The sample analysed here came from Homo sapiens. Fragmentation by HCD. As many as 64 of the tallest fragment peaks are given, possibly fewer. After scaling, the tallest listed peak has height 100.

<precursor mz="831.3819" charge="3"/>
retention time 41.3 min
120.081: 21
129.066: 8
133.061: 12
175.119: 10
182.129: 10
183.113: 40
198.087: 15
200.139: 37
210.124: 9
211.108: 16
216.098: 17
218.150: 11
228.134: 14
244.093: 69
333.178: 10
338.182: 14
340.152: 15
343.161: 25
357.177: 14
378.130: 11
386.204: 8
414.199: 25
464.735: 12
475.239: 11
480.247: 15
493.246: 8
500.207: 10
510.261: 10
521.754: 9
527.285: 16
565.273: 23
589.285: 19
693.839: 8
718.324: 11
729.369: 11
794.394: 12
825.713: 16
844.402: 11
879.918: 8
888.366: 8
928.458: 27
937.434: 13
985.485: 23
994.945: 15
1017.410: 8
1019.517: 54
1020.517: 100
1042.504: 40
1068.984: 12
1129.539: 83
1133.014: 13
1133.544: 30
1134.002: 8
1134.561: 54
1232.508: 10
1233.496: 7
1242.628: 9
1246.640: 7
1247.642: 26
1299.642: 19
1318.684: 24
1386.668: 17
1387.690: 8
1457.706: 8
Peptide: QVEFDDATEASGISGGPLENHYR (0.99)
PTMs: none; Monoisotopic mass: 2491.1252 Da; Matched intensity: 58%; Organism: Homo sapiens; Order not fixed by the main ion series: Q1-V2, T8-E9, P17-L18
Fragment matches:
| m/z | ion |
|---|---|
| 175.119 | y1 |
| 338.182 | y2 |
| 475.239 | y3 |
| 589.285 | y4 |
| 718.324 | y5 |
| 928.458 | y7 |
| 464.735 | y7(2+) |
| 985.485 | y8 |
| 493.246 | y8(2+) |
| 1042.504 | y9 |
| 521.754 | y9(2+) |
| 1129.539 | y10 |
| 565.273 | y10(2+) |
| 1242.628 | y11 |
| 1299.642 | y12 |
| 1386.668 | y13 |
| 693.839 | y13(2+) |
| 1457.706 | y14 |
| 729.369 | y14(2+) |
| 844.402 | y16(2+) |
| 879.918 | y17(2+) |
| 937.434 | y18(2+) |
| 994.945 | y19(2+) |
| 1133.014 | y21(2+) |
| 228.134 | b2 |
| 357.177 | b3 |
| 210.124 | b2-H2O |
| 211.108 | b2-NH3 |
| 340.152 | b3-NH3 |
| 888.366 | b8-H2O |
| 1017.410 | b9-H2O |
| 1232.508 | b12-H2O |
| 1233.496 | b12-NH3 |
| 1068.984 | b21-H2O(2+) |
| 200.139 | a2 |
| 825.713 | prec-NH3(3+) |
| 198.087 | int. ASG-H2O |
| 216.098 | int. ASG |
| 244.093 | int. EN |
| 378.130 | int. FDD |
| 120.081 | Imm-F |